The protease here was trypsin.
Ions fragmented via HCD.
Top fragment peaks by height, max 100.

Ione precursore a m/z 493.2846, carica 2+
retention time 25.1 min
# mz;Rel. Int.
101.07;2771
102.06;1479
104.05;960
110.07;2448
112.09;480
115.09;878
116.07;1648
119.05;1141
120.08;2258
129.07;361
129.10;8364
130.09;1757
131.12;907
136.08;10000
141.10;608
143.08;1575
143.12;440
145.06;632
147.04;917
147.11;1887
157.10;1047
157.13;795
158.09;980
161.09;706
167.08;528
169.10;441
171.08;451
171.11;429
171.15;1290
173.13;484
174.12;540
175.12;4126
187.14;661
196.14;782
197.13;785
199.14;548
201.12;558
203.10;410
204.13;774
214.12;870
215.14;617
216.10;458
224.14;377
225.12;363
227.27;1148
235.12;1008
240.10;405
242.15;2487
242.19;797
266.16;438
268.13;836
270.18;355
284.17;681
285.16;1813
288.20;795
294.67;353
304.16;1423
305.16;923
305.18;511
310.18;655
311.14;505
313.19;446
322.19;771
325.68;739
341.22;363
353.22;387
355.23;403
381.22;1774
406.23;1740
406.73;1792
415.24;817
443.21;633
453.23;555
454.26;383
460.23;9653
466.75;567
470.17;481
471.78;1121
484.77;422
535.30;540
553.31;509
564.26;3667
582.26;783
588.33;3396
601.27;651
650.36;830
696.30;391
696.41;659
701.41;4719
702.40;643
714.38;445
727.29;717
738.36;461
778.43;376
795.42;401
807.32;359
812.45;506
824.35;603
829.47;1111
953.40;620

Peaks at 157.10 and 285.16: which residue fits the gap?
A gap of 128.06 fits glutamine (Q), residue mass 128.06.

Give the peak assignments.
175.12 = y(1)+ +R | 460.23 = y(4)+ +PGM | 588.33 = y(5)+ +K | 294.67 = y(5)++ | 701.41 = y(6)+ +L | 829.47 = y(7)+ +Q | 415.24 = y(7)++ | 157.10 = b(1)+ +[Carbamyl]-L | 285.16 = b(2)+ +Q | 158.09 = y(1)-NH3+ | 443.21 = y(4)-NH3+ | 812.45 = y(7)-NH3+ | 406.73 = y(7)-NH3++ | 268.13 = b(2)-NH3+ | 129.10 = a(1)+ | 484.77 = precursor-NH3++ | 101.07 = Imm-Q | 104.05 = Imm-M | 112.09 = Imm-R-NH3

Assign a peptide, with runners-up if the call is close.
  [Carbamyl]-LQLKPGMR | 85%
  anything else | 15%

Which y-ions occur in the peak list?
y1, y4, y5, y6 and y7.

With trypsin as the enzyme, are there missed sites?
Zero.